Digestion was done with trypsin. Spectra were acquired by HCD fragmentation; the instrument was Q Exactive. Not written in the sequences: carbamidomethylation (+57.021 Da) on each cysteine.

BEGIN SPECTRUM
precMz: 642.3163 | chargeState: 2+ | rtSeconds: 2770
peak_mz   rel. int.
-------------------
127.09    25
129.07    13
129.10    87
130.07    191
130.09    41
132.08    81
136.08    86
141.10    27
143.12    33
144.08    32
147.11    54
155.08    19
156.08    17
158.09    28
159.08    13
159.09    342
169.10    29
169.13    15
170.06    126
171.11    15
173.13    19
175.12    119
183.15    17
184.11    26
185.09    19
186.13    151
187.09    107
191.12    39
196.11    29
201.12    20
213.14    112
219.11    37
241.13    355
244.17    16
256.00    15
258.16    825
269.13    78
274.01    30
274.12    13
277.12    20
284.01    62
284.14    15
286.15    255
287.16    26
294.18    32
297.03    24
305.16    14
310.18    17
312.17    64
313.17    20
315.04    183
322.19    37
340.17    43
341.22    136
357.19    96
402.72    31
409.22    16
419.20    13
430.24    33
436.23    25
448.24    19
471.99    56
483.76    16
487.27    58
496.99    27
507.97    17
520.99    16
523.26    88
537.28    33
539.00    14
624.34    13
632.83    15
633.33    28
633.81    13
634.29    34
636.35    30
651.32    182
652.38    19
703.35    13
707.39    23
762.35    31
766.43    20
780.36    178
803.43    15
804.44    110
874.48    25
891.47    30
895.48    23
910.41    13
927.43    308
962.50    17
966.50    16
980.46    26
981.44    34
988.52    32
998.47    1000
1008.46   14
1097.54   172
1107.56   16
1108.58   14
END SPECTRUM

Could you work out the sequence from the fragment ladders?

The precursor's neutral mass is 1282.618 Da, given m/z 642.3163 and charge 2+.

y series, C-terminal end first, starting from the mass of water plus a proton (19.018):
y1 175.12: +156.10 = R
y2 322.19: +147.07 = F
y3 436.23: +114.04 = N
y4 523.26: +87.03 = S
y5 651.32: +128.06 = Q
y6 780.36: +129.04 = E
y7 927.43: +147.07 = F
y8 998.47: +71.04 = A
y9 1097.54: +99.07 = V
From the final y ion to the whole peptide (MH+): 186.09 = W

b series, N-terminal residue first, counted from a proton (1.007):
b2 286.15: +285.14 = possibly E + R, or V + W
b3 357.19: +71.04 = A

Result: WVAFEQSNFR, 1282.609 Da (calculated).

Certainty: 99%
Peak labels: 175.12: y1, 322.19: y2, 436.23: y3, 523.26: y4, 651.32: y5, 780.36: y6, 927.43: y7, 998.47: y8, 1097.54: y9, 286.15: b2, 357.19: b3, 158.09: y1-NH3, 305.16: y2-NH3, 419.20: y3-NH3, 634.29: y5-NH3, 762.35: y6-H2O, 910.41: y7-NH3, 980.46: y8-H2O, 981.44: y8-NH3, 258.16: a2, 143.12: int VA-CO, 171.11: int VA, 191.12: int AF-CO, 219.11: int AF, 277.12: int FE, 159.09: immonium W